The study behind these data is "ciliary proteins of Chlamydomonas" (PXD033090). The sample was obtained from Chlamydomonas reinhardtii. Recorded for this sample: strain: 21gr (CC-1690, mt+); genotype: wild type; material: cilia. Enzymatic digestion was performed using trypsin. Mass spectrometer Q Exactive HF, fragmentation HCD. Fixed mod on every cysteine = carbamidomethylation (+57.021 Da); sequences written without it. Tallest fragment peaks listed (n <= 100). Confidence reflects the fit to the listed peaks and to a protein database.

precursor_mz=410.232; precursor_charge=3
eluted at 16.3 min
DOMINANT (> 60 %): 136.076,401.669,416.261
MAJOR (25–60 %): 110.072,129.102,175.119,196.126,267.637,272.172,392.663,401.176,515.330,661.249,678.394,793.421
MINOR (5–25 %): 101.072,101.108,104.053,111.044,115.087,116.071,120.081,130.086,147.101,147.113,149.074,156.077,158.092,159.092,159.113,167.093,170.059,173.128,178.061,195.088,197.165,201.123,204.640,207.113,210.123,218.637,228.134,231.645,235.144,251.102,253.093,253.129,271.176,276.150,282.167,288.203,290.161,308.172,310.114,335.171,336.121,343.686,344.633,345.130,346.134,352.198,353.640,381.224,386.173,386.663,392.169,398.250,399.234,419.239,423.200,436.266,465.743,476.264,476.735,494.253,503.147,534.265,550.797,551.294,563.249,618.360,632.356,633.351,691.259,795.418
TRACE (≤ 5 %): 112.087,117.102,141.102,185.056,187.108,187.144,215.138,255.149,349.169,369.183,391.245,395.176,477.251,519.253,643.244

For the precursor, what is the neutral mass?
From (m/z − 1.00728) × 3 we get 1227.674 Da.

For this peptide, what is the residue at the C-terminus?
Arginine, symbol R.

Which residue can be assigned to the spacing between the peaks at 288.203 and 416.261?
The residue mass of glutamine (Q) is 128.059, which matches the gap of 128.058.

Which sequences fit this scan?
KLGHDYVQLR (confidence 99%)

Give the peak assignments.
- imm. Q, 101.072
- a1, 101.108
- imm. H, 110.072
- imm. R-NH3, 112.087
- imm. Y, 136.076
- b3-H2O^2+, 141.102
- y1-NH3, 158.092
- y1, 175.119
- b4-NH3^2+, 210.123
- b4^2+, 218.637
- b5-NH3^2+, 267.637
- y2-NH3, 271.176
- b5^2+, 276.150
- y2, 288.203
- internal LGH, 308.172
- internal GHD, 310.114
- b6-NH3^2+, 349.169
- y3-H2O, 398.250
- y3-NH3, 399.234
- y3, 416.261
- b4-NH3, 419.239
- internal LGHD, 423.200
- b4, 436.266
- y7^2+, 465.743
- y8^2+, 494.253
- y4, 515.330
- b5-NH3, 534.265
- y9^2+, 550.797
- b5, 551.294
- y5, 678.394
- y6, 793.421
- b7-H2O, 795.418

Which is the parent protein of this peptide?
Calcium-transporting ATPase (CHLRE_02g145100v5, A0A2K3E3U6), residues 454 to 463.

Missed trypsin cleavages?
missed=1; after K1.